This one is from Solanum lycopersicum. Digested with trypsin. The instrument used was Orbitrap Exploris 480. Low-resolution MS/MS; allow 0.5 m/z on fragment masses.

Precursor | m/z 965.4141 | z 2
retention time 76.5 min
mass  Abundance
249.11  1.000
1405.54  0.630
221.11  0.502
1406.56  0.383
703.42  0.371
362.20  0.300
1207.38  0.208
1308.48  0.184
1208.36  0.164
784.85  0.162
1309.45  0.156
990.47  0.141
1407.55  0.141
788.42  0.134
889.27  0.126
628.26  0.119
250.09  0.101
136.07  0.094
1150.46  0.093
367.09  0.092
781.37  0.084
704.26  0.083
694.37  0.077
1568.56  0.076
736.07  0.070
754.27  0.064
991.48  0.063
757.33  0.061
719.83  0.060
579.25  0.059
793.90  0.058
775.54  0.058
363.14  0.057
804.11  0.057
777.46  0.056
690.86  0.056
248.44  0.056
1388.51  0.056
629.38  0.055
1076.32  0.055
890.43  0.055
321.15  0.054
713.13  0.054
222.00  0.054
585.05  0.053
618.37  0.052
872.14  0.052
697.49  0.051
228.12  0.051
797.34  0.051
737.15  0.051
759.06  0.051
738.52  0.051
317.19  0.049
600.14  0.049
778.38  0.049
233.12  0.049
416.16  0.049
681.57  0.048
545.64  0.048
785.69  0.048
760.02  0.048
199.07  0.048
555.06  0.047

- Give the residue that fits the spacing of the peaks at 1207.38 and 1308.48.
  The spacing of 101.10 matches threonine (T), whose residue mass is 101.05.

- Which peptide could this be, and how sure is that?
  TFIYPTGC(cam)TTC(cam)C(cam)TGYK (very high)

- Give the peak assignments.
  Imm-Y: 136.07
a2: 221.11
b2: 249.11
b3: 362.20
b3+i: 363.14
y3: 367.09
y5: 628.26
y5+i: 629.38
y12^2: 703.42
y13^2: 784.85
y6: 788.42
y7: 889.27
y7+i: 890.43
y8: 990.47
y8+i: 991.48
y9: 1150.46
y10: 1207.38
y10+i: 1208.36
y11: 1308.48
y11+i: 1309.45
y12-NH3: 1388.51
y12: 1405.54
y12+i: 1406.56
y13: 1568.56

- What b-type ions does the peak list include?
  b2 and b3.

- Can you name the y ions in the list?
  y3, y5, y6, y7, y8, y9, y10, y11, y12 and y13.